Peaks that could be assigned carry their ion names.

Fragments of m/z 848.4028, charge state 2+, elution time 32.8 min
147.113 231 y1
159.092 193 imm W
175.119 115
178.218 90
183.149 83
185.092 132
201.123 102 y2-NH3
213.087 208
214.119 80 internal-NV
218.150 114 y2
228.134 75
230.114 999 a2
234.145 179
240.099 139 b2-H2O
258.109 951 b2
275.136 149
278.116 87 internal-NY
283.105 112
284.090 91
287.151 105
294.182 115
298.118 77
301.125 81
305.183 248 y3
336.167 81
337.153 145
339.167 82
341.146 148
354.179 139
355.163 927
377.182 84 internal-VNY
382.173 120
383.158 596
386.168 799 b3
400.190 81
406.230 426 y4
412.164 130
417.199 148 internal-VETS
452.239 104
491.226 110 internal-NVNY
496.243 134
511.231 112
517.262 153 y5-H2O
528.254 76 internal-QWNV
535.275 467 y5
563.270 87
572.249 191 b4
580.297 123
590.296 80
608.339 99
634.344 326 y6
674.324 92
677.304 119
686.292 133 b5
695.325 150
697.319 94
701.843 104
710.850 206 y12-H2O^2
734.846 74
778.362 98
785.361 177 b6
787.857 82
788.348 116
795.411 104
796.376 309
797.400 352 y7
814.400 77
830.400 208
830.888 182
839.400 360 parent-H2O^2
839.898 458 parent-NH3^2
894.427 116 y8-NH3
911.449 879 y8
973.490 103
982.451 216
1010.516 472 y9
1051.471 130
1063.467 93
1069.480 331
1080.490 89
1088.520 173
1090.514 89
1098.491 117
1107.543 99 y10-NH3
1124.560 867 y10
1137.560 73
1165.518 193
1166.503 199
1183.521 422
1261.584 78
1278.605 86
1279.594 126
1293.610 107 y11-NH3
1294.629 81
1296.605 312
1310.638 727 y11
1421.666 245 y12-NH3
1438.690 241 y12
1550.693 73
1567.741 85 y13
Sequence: [Carbamidomethyl]-AEQWNVNYVETSAK
Match confidence: 75%
Next best: AE[Carbamidomethyl]QWNVNYVETSAK 15%
The peaks do not settle the modification site.

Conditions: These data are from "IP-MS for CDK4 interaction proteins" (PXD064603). The sample was sourced from Homo sapiens. Recorded for this sample: strain: HEK-293T; material: cells; genotype: Flag-CDK4 overexpression; treatment: anti-Flag immunoprecipitation; time: 48 h after transfection; extract: Flag M2-agarose pull-down, SDS-PAGE. Digestion: trypsin. Instrument: Orbitrap Fusion Lumos (fragmentation by HCD).